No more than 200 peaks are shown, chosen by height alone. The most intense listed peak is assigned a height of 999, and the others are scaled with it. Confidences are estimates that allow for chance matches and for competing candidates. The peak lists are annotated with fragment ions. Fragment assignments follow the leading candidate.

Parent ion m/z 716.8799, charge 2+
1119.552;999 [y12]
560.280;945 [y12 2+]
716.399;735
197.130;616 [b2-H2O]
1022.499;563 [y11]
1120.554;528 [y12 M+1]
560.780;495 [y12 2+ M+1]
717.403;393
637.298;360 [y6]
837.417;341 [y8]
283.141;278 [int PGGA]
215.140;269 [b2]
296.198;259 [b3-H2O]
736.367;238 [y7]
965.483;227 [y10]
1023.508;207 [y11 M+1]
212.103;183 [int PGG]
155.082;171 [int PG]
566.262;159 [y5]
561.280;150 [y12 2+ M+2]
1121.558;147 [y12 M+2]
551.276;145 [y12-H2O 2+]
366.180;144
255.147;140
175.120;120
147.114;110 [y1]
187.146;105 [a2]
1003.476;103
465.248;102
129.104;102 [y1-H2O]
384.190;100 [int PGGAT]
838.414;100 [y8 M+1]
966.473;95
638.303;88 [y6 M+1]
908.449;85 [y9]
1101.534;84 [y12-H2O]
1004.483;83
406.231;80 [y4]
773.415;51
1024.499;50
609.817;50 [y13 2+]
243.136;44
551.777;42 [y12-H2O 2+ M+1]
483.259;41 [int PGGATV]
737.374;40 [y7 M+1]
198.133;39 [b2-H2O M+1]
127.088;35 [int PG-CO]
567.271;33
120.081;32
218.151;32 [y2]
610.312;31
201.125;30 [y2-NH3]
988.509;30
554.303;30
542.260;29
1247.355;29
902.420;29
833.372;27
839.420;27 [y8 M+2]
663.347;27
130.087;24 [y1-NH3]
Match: LTVPGGATVAC(cam)STAK (prob. 99%)
PTMs: carbamidomethylation on C11
Elemental formula: C60H105N17O21S
Theoretical neutral mass: 1431.7392 Da
Precursor mass error: +4.2 ppm
Bonds covered: 12 of 14
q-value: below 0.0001
Observed mass: 1431.745 Da
Order not shown by the fragments: L1-T2, S12-T13

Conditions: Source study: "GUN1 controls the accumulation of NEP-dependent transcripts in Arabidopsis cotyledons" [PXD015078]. The sample is from Arabidopsis thaliana. Proteolysis was carried out with trypsin. The data come from Q Exactive.